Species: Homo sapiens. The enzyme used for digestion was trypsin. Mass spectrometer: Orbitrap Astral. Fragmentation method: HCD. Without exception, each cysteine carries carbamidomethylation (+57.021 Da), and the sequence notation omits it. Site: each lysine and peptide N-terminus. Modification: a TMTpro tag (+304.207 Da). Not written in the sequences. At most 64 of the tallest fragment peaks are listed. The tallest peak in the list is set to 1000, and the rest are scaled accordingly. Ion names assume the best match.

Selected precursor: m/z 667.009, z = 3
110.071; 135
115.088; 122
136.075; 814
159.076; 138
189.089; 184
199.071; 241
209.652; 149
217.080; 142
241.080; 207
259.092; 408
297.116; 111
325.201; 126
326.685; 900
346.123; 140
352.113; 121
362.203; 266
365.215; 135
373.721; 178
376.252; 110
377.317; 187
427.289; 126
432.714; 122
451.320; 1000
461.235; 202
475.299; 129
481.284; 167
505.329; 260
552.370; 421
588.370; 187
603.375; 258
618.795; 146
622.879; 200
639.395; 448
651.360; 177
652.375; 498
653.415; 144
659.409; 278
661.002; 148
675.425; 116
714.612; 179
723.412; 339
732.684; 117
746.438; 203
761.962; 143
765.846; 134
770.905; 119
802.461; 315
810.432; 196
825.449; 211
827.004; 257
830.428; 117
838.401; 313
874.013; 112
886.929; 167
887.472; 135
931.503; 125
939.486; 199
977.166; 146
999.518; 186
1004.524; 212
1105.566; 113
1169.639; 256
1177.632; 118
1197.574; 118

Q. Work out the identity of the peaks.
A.
451.320	y1 +K
552.370	y2 +T
639.395	y3 +S
802.461	y4 +Y
931.503	y5 +E
505.329	b2 +SL
652.375	b3 +M[Oxidation]
723.412	b4 +A
810.432	b5 +S
939.486	b6 +E
1197.574	b8 +EE
588.370	b3-64
659.409	b4-64
746.438	b5-64
1004.524	b7-64
661.002	p-18^3
346.123	SEE internal
136.075	immonium Y

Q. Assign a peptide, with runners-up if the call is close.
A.
1. SLM[Oxidation]ASEEEYSTK, high

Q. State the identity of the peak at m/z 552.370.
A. The peak at m/z 552.370 is assigned to y2, which represents the last 2 residues (TK), charge 1+.

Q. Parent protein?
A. Isoform 2 of Tropomyosin beta chain (TPM2, P07951-2), residues 206 to 217 (not unique: other genes encoding it, 1).

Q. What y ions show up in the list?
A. y1, y2, y3, y4 and y5.